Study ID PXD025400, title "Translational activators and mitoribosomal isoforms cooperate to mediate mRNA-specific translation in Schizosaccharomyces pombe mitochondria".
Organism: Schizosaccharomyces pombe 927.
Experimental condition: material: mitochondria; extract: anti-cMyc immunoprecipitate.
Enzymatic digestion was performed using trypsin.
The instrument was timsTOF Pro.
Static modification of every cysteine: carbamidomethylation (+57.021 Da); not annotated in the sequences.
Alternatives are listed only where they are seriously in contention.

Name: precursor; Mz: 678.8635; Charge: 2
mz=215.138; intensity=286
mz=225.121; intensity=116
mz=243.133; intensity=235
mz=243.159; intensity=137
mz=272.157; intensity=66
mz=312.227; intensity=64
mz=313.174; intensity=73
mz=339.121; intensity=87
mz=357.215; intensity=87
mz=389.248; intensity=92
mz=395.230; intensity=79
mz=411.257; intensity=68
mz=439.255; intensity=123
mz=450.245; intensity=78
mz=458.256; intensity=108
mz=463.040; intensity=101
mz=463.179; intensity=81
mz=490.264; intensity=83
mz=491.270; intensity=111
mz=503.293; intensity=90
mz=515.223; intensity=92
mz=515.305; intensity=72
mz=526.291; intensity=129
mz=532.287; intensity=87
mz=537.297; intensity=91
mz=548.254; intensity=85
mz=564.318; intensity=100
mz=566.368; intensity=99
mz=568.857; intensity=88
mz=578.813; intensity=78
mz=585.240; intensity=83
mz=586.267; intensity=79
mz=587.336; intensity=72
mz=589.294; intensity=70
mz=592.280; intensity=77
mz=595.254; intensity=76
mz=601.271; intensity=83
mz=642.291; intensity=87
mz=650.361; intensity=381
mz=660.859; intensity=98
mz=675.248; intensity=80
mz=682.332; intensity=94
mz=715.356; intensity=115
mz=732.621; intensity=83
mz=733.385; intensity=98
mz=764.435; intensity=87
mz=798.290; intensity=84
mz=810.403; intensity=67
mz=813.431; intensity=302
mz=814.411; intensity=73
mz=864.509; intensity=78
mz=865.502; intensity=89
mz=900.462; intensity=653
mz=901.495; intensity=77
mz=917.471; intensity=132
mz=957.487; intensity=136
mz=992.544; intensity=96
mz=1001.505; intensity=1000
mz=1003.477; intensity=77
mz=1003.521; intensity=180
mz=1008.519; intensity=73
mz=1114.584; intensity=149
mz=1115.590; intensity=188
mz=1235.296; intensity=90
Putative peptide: ELITSYFNLTR
Certainty: near certain
PTMs: none
Bonds covered: 7 of 10
Protein's organism: Schizosaccharomyces pombe
Residues the ladder does not order: E1-L2, L9-R11
Fragment annotation:
1001.505  y8
900.462  y7
650.361  y5
813.431  y6
215.138  a2
243.133  b2
1115.590  y9 13C
1114.584  y9
526.291  b5-H2O
439.255  b4-H2O
225.121  b2-H2O
389.248  y3
503.293  y4